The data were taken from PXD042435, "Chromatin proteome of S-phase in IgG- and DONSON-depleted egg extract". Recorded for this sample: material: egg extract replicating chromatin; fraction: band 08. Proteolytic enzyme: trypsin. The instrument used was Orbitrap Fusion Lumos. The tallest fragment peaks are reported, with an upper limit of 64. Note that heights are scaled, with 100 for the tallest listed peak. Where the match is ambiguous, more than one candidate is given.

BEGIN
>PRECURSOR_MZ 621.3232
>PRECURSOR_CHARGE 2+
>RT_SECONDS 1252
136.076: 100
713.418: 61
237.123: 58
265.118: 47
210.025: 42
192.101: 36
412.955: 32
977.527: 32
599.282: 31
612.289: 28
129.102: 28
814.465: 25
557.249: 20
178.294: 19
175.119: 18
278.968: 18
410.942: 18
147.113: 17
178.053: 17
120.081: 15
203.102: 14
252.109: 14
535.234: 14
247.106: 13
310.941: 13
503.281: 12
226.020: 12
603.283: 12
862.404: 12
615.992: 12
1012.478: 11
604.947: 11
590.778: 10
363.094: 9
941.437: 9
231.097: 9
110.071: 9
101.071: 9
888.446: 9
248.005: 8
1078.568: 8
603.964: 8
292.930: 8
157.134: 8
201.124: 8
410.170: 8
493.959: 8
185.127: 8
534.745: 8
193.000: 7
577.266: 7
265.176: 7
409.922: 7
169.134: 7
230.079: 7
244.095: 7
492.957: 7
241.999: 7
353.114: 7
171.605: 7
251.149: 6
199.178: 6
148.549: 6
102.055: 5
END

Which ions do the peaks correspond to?
  147.113 y1+
  503.281 y4+
  713.418 y6+
  814.465 y7+
  977.527 y8+
  1078.568 y9+
  265.118 b2+
  129.102 y1-H2O+
  247.106 b2-H2O+
  410.170 b3-H2O+
  237.123 a2+
  101.071 Q immonium
  136.076 Y immonium

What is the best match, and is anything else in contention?
YTYTPIDQLK
Chance of being right: 0.99

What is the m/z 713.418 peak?
The peak at m/z 713.418 comes from y6+, that is, the last 6 residues (PIDQLK), charge 1+.

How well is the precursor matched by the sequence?
Theory gives m/z 621.3243; the error is then -1.7 ppm.

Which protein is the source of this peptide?
Protection of telomeres protein 1 (pot1.L, Q6XV81), residues 15 to 24 (shared; other genes: 1).